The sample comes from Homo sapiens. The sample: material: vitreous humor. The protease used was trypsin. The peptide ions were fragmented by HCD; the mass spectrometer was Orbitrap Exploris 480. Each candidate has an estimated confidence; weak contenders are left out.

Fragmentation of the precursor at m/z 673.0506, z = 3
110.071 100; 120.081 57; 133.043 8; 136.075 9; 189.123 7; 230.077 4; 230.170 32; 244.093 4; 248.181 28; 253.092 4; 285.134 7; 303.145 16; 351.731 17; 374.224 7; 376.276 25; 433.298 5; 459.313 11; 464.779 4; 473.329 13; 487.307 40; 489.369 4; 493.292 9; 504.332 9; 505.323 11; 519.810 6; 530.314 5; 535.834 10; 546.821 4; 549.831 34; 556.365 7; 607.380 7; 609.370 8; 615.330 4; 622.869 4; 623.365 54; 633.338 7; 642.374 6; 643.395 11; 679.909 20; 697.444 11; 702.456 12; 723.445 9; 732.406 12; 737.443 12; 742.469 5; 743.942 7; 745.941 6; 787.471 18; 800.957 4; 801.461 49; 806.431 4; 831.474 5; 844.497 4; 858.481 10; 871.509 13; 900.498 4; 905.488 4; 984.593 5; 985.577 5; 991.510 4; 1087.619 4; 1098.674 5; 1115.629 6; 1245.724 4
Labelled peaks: y2 +VA = 189.123; b2 +(tmt)-K(tmt)D = 702.456; b2(2+) = 351.731; b4(2+) +PE = 464.779; b5 +G = 985.577; b5(2+) = 493.292; b6 +L = 1098.674; b6(2+) = 549.831; b7 +F = 1245.724; b7(2+) = 623.365; b8(2+) +L = 679.909; b9(2+) +Q = 743.942; b10(2+) +D = 801.461; b11(2+) +N = 858.481; imm F = 120.081; intact tag = 230.170
Ranked matches:
1. (tmt)-K(tmt)DPEGLFLQDNIVA (prob. 0.99)
Modified residues: a TMT 6/10/11-plex tag on the N-terminus and a TMT 6/10/11-plex tag on K1
Chemical formula: C86[13C]8H151N19[15N]2O27
Precursor mass error: +0.1 ppm
Matched intensity: 39%
Bonds covered: 10 of 13
From protein: Retinol-binding protein 4 (RBP4, P02753)
Measured neutral mass: 2016.130 Da
Residues the ladder does not order: K1-D2, P3-E4, V13-A14